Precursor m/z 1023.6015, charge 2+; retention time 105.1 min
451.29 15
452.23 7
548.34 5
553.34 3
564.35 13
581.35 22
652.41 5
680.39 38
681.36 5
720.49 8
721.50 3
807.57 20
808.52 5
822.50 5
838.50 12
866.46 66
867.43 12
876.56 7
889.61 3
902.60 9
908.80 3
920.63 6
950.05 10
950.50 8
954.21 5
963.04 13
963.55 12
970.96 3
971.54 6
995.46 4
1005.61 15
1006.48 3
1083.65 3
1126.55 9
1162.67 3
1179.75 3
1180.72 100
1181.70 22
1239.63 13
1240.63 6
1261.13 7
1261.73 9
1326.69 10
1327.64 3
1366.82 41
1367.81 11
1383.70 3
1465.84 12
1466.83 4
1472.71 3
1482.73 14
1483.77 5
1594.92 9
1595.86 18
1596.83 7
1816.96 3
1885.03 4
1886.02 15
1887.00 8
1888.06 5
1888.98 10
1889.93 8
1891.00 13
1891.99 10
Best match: [TMTpro]-FEVWPYLSGVLK[TMTpro]
Chance of being right: 0.99
Close rivals: none in contention
Chemical formula: C88[13C]14H154N16[15N]4O23
Monoisotopic mass: 2045.1847 Da
Error: +1.8 ppm
Neutral mass: 2045.188 Da
Residues the ladder does not order: none
Peaks accounted for:
- 451.29: y1
- 553.34: a2
- 564.35: y2
- 581.35: b2
- 652.41: a3
- 680.39: b3
- 681.36: b3+i
- 720.49: y4
- 721.50: y4+i
- 807.57: y5
- 808.52: y5+i
- 838.50: a4
- 866.46: b4
- 867.43: b4+i
- 902.60: y6-H2O
- 920.63: y6
- 963.55: b5
- 1083.65: y7
- 1126.55: b6
- 1162.67: y8-H2O
- 1180.72: y8
- 1181.70: y8+i
- 1239.63: b7
- 1240.63: b7+i
- 1326.69: b8
- 1327.64: b8+i
- 1366.82: y9
- 1367.81: y9+i
- 1383.70: b9
- 1465.84: y10
- 1466.83: y10+i
- 1482.73: b10
- 1483.77: b10+i
- 1594.92: y11
- 1595.86: b11
- 1596.83: b11+i

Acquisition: Species: Streptomyces formicae. The protein sample was treated with trypsin for digestion. MS instrument: Orbitrap Eclipse | fragmentation: CID. Fragments were measured at unit resolution, so match them within 0.5 m/z.